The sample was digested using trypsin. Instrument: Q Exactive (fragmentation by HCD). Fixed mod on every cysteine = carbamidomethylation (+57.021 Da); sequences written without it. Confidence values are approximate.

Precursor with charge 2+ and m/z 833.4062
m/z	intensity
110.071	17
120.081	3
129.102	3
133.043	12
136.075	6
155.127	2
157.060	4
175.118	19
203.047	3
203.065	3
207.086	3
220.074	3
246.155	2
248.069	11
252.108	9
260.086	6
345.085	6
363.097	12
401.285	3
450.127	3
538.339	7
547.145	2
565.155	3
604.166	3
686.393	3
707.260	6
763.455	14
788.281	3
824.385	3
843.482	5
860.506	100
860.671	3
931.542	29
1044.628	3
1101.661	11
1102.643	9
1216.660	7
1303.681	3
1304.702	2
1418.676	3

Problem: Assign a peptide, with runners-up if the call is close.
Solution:
1. CSDSDGLAPPQHLIR 99%

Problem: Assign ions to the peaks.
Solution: 175.118 -> y1, 401.285 -> y3, 538.339 -> y4, 763.455 -> y6, 860.506 -> y7, 931.542 -> y8, 1044.628 -> y9, 248.069 -> b2, 363.097 -> b3, 450.127 -> b4, 565.155 -> b5, 843.482 -> y7-NH3, 345.085 -> b3-H2O, 547.145 -> b5-H2O, 604.166 -> b6-H2O, 788.281 -> b8-H2O, 133.043 -> a1, 220.074 -> a2, 203.065 -> int(SD), 260.086 -> int(SDG), 686.393 -> int(PPQHLI), 110.071 -> imm(H)

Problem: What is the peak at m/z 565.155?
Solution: m/z 565.155 is identified as b5, representing the first 5 residues (CSDSD), charge 1+.

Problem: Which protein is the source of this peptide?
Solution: Cellular tumor antigen p53 (TP53, P04637), residues 182 to 196.